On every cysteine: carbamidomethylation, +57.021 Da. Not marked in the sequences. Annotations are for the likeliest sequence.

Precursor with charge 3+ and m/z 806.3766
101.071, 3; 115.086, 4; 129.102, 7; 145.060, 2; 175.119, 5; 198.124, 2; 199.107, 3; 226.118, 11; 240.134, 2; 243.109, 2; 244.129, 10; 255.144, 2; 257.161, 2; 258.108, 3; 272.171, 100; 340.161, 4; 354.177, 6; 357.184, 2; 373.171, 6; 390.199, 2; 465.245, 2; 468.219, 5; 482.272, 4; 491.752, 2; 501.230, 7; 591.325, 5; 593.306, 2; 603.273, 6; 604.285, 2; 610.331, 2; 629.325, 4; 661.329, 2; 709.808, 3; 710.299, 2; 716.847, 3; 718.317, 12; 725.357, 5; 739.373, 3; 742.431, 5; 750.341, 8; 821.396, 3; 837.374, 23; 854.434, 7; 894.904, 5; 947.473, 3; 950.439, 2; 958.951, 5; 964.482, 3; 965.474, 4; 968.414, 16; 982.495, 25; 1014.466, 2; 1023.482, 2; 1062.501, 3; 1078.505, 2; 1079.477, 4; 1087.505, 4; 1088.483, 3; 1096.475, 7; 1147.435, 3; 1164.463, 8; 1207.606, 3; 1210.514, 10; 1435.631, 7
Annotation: [(175.119, "y(1) +R"), (272.171, "y(2) +P"), (603.273, "y(5) +SED"), (750.341, "y(6) +F"), (837.374, "y(7) +S"), (968.414, "y(8) +M"), (1096.475, "y(9) +Q"), (1210.514, "y(10) +N"), (1435.631, "y(12) +PQ"), (718.317, "y(12)++"), (894.904, "y(15)++ +PQQ"), (958.951, "y(16)++ +K"), (1087.505, "y(18)++ +EQ"), (145.060, "b(2) +SG"), (244.129, "b(3) +V"), (373.171, "b(4) +E"), (501.230, "b(5) +Q"), (629.325, "b(6) +K"), (854.434, "b(8) +PQ"), (982.495, "b(9) +Q"), (491.752, "b(9)++"), (1207.606, "b(11) +PQ"), (661.329, "b(12)++ +N"), (725.357, "b(13)++ +Q"), (255.144, "y(2)-NH3"), (709.808, "y(12)-NH3++"), (950.439, "y(16)-NH3++"), (1014.466, "y(17)-NH3++"), (226.118, "b(3)-H2O"), (964.482, "b(9)-H2O"), (965.474, "b(9)-NH3"), (716.847, "b(13)-NH3++"), (243.109, "internal-QN"), (257.161, "internal-QK"), (258.108, "internal-EQ"), (340.161, "internal-PQN"), (354.177, "internal-PQQ"), (468.219, "internal-QPQN"), (482.272, "internal-QKPQ"), (101.071, "Q immonium")]
What it could be:
1. SGVEQKPQQPQNQMSFSEDPR - 0.99
Precursor mass error: +0.1 ppm; Intensity explained: 81%; Bonds covered: 15 of 20; Order taken from the database: S1-G2, P7-Q8, P10-Q11, S17-D19

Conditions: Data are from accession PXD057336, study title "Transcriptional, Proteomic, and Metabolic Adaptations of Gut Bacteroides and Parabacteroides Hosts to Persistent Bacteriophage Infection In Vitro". Protein digestion was performed with trypsin. Fragmentation: HCD; instrument: Orbitrap Exploris 480.